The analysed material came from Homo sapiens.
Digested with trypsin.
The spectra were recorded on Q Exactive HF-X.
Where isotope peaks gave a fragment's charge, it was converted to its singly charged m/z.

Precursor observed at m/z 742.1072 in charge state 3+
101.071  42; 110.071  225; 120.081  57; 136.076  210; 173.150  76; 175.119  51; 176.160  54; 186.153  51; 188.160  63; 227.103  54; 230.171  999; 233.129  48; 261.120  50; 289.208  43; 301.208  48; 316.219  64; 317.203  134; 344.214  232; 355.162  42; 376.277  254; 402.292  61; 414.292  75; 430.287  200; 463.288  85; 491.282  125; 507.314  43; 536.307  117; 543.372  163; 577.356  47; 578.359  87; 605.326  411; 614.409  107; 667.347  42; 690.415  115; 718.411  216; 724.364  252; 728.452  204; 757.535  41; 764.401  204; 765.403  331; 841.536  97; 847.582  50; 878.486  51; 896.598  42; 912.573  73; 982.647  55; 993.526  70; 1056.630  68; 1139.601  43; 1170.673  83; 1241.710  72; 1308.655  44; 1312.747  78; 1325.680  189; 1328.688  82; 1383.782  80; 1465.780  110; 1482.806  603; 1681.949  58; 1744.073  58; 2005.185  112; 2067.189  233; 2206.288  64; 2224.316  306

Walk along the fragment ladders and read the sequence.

Precursor m/z = 742.1072, charge = 3+, neutral mass = 2223.300 Da.

y ions read from the C-terminal end; the starting point is water plus a proton (19.018):
y1 376.277: +357.259 = K(+229.16)
y3 896.598: +520.321 = a gap that fits K(+229.16) + Y (order open)
y4 1056.630: +160.032 = C(+57.02)
y5 1170.673: +114.043 = N
y6 1241.710: +71.037 = A
y7 1312.747: +71.037 = A
y8 1383.782: +71.035 = A
y? 1681.949: +298.167 = an unread stretch
From: last y ion; to: whole peptide (MH+); difference: 542.36 = an unread stretch

Stepping through the b ions from the N-terminus, beginning from a proton (1.007):
b1 317.203: +316.196 = S with the terminal +229.16
b2 430.287: +113.084 = L/I
b3 543.372: +113.085 = L/I
b4 614.409: +71.037 = A
b5 728.452: +114.043 = N
b6 841.536: +113.084 = L/I
b7 912.573: +71.037 = A

From these steps alone: (tmt)-SLLANLAAANC(cam)(520.321 Da)K(tmt). L = Leu or Ile.

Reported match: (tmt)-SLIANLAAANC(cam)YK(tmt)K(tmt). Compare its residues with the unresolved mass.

520.321 = YK(tmt) (calculated 520.321)
Its calculated mass is 2223.302 Da, and the precursor gives 2223.300.

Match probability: 99%
Annotated peaks: {"Imm-Y": 136.076, "cleaved tag": 230.171, "a1": 289.208, "b1": 317.203, "y1": 376.277, "a2": 402.292, "b2": 430.287, "b3": 543.372, "b4": 614.409, "b5": 728.452, "b6": 841.536, "y3": 896.598, "b7": 912.573, "y4": 1056.630, "y5": 1170.673, "y6": 1241.710, "y7": 1312.747, "y8": 1383.782, "y11": 1681.949, "p": 2224.316}